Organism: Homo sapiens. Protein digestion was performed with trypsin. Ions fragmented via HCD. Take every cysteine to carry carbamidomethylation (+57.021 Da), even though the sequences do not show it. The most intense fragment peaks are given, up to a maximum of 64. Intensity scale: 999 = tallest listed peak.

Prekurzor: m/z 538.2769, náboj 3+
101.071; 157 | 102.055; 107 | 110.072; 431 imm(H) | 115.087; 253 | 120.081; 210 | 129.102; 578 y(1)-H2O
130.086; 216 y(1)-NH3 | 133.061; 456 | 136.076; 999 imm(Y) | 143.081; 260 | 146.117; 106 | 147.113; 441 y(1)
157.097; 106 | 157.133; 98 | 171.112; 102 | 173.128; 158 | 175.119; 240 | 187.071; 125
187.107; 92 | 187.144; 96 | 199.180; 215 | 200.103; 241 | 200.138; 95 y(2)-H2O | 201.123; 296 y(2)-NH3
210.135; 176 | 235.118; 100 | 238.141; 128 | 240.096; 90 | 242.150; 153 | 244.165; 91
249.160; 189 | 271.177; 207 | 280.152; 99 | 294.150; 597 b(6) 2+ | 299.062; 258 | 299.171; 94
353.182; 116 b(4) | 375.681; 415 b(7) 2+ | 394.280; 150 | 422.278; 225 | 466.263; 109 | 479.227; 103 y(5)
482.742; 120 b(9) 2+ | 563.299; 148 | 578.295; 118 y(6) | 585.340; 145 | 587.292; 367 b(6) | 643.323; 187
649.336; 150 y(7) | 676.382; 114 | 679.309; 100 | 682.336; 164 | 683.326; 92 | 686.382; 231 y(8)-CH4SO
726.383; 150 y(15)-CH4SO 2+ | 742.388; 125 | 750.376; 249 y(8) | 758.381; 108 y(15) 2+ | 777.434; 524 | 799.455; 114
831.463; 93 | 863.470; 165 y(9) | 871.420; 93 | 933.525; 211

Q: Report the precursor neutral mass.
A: Multiplying (m/z − 1.00728) by 3 gives a neutral mass of 1611.809 Da.

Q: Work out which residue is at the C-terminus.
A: The residue is lysine (K).

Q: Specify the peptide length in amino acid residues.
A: It has 16 residues.

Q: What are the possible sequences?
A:
1. PPSAPHYLTAVGM(ox)GAK	99%

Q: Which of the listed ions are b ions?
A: b4, b6, b7 and b9.

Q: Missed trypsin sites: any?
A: Missed cleavages: none.

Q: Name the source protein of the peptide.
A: Ephrin type-A receptor 2 (EPHA2, P29317), residues 328 to 343.

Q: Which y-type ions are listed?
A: y1, y5, y6, y7, y8, y9 and y15.